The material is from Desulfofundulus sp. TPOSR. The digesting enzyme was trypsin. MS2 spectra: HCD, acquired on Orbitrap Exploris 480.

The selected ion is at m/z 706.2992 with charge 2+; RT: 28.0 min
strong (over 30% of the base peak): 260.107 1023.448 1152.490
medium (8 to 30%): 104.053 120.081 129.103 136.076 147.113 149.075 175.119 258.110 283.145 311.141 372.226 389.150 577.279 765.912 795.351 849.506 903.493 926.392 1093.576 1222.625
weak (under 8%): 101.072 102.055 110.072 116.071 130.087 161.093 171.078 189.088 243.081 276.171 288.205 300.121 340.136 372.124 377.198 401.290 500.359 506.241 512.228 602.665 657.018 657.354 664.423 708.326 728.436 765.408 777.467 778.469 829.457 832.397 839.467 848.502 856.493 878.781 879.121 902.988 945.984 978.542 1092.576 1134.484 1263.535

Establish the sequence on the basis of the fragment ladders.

Precursor m/z = 706.2992, charge = 2+, neutral mass = 1410.584 Da.

y series, C-terminal residue first, counted from water plus a proton (19.018):
y1 175.119: +156.101 = R
y3 377.198: +202.079 = a gap that may be A + M, or C + V, or T + T (this step gives no order)
y4 506.241: +129.043 = E
y5 577.279: +71.038 = A
y6 708.326: +131.047 = M
y7 795.351: +87.025 = S
y8 926.392: +131.041 = M
y9 1023.448: +97.056 = P
y10 1152.490: +129.042 = E
MH+ - last y ion: 259.10 = a gap that may be C + R, or M + Q (this step gives no order)

b series, N-terminal residue first, counted from a proton (1.007):
b2 260.107: +259.100 = a gap that may be C + R, or M + Q (this step gives no order)
b3 389.150: +129.043 = E

Together the steps give (259.100 Da)EPMSMAE(202.079 Da)R, with each open stretch written as its mass.

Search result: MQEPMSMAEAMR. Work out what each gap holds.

Gap 259.100 -> MQ (259.099)
Gap 202.079 -> AM (202.078)
Its calculated mass is 1410.576 Da, and the precursor gives 1410.584.

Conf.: confident, 99%
Assigned peaks:
y9	1023.45
b2	260.11
y10	1152.49
immonium M	104.05
y7	795.35
b3	389.15
y1	175.12
y5	577.28
y8	926.39
QE internal	258.11
b2-NH3	243.08
immonium E	102.06
y9^2	512.23
y6	708.33
y3	377.20
y10-H2O	1134.48
immonium Q	101.07
b3-NH3	372.12
y4	506.24